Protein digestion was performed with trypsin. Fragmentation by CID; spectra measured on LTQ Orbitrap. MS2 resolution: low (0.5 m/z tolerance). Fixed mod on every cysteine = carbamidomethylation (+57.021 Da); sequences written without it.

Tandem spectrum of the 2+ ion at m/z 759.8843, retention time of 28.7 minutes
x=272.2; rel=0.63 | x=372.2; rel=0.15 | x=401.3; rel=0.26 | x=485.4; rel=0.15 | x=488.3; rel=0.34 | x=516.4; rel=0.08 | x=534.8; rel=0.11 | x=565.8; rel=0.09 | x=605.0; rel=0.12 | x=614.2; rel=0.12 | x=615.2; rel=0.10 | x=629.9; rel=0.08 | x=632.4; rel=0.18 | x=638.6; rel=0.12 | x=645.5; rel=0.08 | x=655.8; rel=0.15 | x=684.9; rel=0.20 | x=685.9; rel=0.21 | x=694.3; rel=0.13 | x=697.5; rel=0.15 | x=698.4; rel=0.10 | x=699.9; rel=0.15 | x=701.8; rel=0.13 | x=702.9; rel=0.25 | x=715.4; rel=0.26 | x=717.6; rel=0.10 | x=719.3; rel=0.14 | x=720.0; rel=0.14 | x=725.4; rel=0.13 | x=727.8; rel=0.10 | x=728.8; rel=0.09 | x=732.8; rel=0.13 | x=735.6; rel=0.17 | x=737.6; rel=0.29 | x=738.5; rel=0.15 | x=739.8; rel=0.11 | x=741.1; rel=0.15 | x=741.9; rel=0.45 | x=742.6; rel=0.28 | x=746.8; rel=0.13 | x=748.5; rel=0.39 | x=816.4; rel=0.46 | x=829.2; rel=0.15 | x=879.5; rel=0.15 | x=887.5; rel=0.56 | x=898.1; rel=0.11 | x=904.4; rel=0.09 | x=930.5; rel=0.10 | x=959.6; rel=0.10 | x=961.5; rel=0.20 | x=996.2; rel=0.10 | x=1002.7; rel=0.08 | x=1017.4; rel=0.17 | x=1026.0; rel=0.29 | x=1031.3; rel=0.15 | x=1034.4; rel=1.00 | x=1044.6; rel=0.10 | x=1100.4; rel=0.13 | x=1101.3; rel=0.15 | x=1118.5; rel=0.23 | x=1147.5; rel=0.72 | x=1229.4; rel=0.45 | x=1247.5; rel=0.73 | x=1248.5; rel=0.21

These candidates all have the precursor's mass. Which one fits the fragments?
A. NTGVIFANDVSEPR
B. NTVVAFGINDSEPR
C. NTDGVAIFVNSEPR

A
Ion matches (b and y): 14 for A, 12 for B and 11 for C.

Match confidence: confident, 99%
Identified fragments: y(2) at 272.2; y(3) at 401.3; y(4) at 488.3; y(7) at 816.4; y(8) at 887.5; y(9) at 1034.4; y(10) at 1147.5; y(13) 2+ at 702.9; b(4) at 372.2; b(5) at 485.4; b(6) at 632.4; b(11) at 1118.5; b(12) at 1247.5; b(6)-H2O at 614.2; b(12) isotope at 1248.5